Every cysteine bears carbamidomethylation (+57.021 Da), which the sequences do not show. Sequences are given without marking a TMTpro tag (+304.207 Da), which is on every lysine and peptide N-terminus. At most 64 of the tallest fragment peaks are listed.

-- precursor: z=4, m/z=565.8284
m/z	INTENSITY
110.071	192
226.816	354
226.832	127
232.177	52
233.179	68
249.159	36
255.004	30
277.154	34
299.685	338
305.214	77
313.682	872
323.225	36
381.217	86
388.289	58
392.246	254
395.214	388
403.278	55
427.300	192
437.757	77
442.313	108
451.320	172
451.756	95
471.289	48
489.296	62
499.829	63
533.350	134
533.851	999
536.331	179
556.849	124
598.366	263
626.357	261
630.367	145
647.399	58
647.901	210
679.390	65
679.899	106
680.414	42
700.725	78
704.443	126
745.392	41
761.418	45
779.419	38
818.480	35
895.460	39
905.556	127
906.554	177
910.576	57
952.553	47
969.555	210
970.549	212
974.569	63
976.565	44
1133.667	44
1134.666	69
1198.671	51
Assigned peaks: y1 = 451.320, y2^2 = 442.313, y3^2 = 499.829, y4^2 = 556.849, y5^2 = 630.367, y6^2 = 679.899, b1 = 392.246, b2 = 489.296, b3 = 626.357, b3^2 = 313.682, b4^2 = 395.214, b5^2 = 451.756, y6-64^2 = 647.901, b2-18 = 471.289, a3 = 598.366, H immonium = 110.071, tag ion = 305.214
Match: SPHYIVM(ox)NDKK (confidence 0.99)
Modified residues: oxidation on M7
Elemental formula: C83[13C]21H169N19[15N]6O27S
Calculated monoisotopic mass: 2259.2867 Da
Backbone bonds with an ion: 10 of 10
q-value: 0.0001
Order taken from the database: none

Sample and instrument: Proteins were cut into peptides with trypsin. Spectrometer: Orbitrap Fusion Lumos.